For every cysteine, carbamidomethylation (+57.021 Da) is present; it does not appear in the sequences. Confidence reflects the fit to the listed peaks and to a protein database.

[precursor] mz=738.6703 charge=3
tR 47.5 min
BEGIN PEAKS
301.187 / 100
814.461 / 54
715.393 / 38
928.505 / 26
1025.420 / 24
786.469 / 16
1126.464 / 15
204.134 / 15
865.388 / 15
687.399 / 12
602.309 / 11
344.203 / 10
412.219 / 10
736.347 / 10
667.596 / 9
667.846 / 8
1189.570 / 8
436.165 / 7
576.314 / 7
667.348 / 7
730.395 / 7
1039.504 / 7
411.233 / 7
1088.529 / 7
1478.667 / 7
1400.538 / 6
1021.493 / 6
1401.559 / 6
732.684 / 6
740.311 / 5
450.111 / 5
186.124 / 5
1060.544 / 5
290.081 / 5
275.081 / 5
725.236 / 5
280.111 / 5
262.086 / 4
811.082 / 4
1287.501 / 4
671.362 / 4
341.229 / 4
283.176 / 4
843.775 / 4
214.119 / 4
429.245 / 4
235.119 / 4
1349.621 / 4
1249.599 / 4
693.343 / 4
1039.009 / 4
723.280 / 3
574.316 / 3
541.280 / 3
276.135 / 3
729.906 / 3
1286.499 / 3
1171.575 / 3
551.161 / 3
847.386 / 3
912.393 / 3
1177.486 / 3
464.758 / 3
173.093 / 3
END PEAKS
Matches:
* AIRCTLVNCTCECFQPGK (99%)
Modifications: only the fixed ones | Molecular formula: C90H148N28O29S4 | Precursor mass error: +1.8 ppm | Explained intensity: 77% | Protein: Zinc finger protein basonuclin-2 (BNC2, Q6ZN30) | Species: Homo sapiens | Neutral mass: 2212.989 Da | Stretches of unproven order: A1-R3, C4-T5, G17-K18
Fragment matches:
204.134  y2 +GK
301.187  y3 +P
429.245  y4 +Q
576.314  y5 +F
736.347  y6 +C
865.388  y7 +E
1025.420  y8 +C
1126.464  y9 +T
1286.499  y10 +C
1400.538  y11 +N
341.229  b3 +AIR
602.309  b5 +CT
715.393  b6 +L
814.461  b7 +V
928.505  b8 +N
464.758  b8^2+
1088.529  b9 +C
1349.621  b11 +TC
1478.667  b12 +E
186.124  y2-H2O
283.176  y3-H2O
411.233  y4-H2O
412.219  y4-NH3
847.386  y7-H2O
1171.575  b10-H2O
574.316  a5
687.399  a6
786.469  a7
1060.544  a9
214.119  int VN
262.086  int CT
275.081  int NC
276.135  int FQ
290.081  int CE
436.165  int CFQ
450.111  int CEC
551.161  int CTCE
1287.501  y10 iso1

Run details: Sample species: Homo sapiens. Recorded for this sample: strain: U2OS; treatment: hydroxyurea; time: 24 h; extract: His10-SUMO-2 conjugate purification (denaturing). Acquired with HCD fragmentation.